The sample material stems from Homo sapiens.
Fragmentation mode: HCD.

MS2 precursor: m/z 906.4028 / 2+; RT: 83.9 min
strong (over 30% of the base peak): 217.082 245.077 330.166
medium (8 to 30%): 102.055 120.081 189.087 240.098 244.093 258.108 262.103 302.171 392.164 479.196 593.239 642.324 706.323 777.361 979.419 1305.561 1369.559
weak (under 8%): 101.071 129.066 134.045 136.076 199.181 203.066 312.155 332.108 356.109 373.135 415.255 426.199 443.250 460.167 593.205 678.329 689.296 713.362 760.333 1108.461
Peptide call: SEIIPM[Oxidation]FSNLASDEQD
Estimated confidence: 90%
Runners-up: none
Formula: C76H118N18O31S
Calculated monoisotopic mass: 1810.7931 Da
Error: -1.1 ppm
Species: Homo sapiens
Neutral mass: 1810.791 Da
Residues the ladder does not order: S1-E2, P5-A11, S12-E14
Peak identities:
ion	m/z
imm Q	101.071
imm E	102.055
imm F	120.081
y(1)	134.045
a(2)	189.087
int(SD)	203.066
b(2)	217.082
int(EQ-H2O)	240.098
y(2)-H2O	244.093
y(2)-NH3	245.077
int(EQ)	258.108
y(2)	262.103
a(3)	302.171
b(3)-H2O	312.155
b(3)	330.166
int(SDE)	332.108
y(3)-H2O	373.135
int(PM[Oxidation]F)	392.164
a(4)	415.255
b(4)	443.250
int(SDEQ)	460.167
int(PM[Oxidation]FS)	479.196
y(5)	593.205
int(PM[Oxidation]FSN)	593.239
int(PM[Oxidation]FSNL)	706.323
y(12)-CH4SO	1305.561
y(12)	1369.559